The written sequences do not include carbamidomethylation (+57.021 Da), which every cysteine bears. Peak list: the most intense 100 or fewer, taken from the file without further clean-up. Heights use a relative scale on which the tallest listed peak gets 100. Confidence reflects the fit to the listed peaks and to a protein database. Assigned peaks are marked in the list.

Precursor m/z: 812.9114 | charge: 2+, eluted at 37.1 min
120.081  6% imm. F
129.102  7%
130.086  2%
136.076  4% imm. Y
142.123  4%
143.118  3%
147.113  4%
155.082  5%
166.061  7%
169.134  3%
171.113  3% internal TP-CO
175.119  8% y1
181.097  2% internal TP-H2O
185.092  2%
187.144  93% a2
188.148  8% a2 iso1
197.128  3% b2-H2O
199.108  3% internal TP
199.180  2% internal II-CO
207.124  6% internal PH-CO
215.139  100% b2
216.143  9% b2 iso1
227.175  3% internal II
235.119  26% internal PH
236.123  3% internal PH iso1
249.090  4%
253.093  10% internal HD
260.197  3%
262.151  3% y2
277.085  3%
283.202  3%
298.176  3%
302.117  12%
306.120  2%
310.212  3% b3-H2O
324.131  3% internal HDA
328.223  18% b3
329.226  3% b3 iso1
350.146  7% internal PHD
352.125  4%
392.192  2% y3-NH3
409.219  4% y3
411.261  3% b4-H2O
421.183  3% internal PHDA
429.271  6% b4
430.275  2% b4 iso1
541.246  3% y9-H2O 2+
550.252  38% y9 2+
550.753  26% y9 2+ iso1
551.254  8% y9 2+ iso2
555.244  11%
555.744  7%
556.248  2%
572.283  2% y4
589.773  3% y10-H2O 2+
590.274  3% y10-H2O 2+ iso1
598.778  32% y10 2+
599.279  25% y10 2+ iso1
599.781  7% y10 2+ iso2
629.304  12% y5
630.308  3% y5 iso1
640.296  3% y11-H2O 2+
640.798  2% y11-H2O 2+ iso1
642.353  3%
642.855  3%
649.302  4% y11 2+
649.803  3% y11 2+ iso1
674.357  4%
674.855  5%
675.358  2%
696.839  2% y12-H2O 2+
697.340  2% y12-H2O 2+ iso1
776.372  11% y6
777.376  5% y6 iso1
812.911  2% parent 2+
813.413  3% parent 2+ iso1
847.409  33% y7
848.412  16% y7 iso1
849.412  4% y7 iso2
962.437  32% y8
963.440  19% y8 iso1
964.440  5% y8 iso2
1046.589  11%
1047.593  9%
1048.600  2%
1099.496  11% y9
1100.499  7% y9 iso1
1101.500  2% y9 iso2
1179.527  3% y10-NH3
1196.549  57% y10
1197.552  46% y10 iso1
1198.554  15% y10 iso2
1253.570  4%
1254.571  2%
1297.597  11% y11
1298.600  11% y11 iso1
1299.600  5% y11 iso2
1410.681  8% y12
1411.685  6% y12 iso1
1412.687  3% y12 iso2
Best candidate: TIITPHDAFGYFSR
Probability correct: 99%
Next best: none
Modified residues: none
Formula: C76H109N19O21
Mass error: +2.3 ppm
Explained intensity: 86%
Taxon: Aliivibrio salmonicida
Measured neutral mass: 1623.808 Da

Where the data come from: Organism: Aliivibrio salmonicida LFI1238. The sample: strain: LFI1238; medium: minimal medium with 1% beta-chitin as sole carbon source; time: mid-exponential phase. The digestion used trypsin. The spectra come from Q Exactive, and fragmentation was by HCD.